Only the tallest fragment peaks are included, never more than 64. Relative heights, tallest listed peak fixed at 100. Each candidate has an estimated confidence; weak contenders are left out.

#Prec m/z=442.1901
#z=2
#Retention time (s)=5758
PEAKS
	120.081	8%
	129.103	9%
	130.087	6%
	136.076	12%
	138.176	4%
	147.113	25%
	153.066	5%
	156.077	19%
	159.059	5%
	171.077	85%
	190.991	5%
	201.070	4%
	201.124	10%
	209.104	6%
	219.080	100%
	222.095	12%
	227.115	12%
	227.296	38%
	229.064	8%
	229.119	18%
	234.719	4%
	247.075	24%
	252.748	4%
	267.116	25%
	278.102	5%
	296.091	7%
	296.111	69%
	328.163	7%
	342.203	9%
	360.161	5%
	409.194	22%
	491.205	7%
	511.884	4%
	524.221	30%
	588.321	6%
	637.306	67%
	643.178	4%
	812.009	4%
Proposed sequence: DMLDIC[Methylthio]K
Confidence: secure
Not ruled out: nothing close
PTMs: methylthio (MMTS) blocking on C6 | Elemental formula: C35H62N8O12S3 | Calculated mass: 882.3649 Da | Explained intensity: 59% | Bonds covered: 5 of 6 | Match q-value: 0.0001 | Residues the ladder does not order: D1-M2
Peak identities:
ion	m/z
y1	147.113
y2	296.111
y3	409.194
y4	524.221
y5	637.306
b2	247.075
b3	360.161
y1-H2O	129.103
y1-NH3	130.087
y2-H2O	278.102
b2-H2O	229.064
a2	219.080
internal LD-CO	201.124
internal LD	229.119
internal LDI	342.203

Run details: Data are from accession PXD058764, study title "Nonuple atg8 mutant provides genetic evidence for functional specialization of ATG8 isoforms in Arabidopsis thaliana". Species: Arabidopsis thaliana. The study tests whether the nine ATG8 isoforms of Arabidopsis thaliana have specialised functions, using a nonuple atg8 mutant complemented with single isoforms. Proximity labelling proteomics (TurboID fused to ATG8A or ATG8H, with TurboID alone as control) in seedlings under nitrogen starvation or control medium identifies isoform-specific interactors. The sample: strain: Col-0; material: seedlings, 7-day-old; extract: streptavidin pull-down of biotinylated proteins, on-bead trypsin digest. The peptides result from digestion with trypsin. Acquisition: HCD on Orbitrap Exploris 480.